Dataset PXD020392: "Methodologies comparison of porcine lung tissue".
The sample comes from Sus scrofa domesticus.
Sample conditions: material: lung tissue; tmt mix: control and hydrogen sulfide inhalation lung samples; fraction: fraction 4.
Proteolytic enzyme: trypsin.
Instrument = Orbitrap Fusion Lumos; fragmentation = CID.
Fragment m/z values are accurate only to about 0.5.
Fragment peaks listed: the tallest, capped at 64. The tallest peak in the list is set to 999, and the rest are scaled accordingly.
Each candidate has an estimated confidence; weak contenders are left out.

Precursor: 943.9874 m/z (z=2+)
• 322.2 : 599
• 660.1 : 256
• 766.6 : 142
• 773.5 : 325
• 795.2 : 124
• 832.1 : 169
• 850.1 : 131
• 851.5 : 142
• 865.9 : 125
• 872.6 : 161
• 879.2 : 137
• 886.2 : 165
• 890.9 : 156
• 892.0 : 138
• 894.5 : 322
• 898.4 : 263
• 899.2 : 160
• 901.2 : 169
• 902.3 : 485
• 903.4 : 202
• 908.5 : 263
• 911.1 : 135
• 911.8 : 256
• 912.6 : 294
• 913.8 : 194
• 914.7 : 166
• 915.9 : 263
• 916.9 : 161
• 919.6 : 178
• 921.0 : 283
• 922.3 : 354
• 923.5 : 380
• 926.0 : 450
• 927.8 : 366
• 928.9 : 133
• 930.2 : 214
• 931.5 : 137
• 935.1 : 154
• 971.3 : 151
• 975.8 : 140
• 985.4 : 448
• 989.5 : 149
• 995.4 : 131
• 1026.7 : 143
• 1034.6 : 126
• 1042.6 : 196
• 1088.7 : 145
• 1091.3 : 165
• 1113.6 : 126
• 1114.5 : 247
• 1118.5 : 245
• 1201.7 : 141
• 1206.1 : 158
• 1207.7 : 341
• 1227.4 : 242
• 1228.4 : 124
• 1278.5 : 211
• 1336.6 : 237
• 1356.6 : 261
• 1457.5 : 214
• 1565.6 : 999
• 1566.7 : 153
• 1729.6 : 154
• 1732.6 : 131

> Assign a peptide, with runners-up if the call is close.
1. (tmt)-SITELESFAATADFR | 99%

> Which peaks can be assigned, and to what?
322.2 y2
898.4 y8
985.4 y9
1114.5 y10
1227.4 y11
1356.6 y12
1457.5 y13
660.1 b4
773.5 b5
902.3 b6
989.5 b7
1207.7 b9
1278.5 b10
1565.6 b13
1118.5 b8-H2O
935.1 precursor-H2O²⁺
899.2 y8 13C
903.4 b6 13C
1228.4 y11 13C
1566.7 b13 13C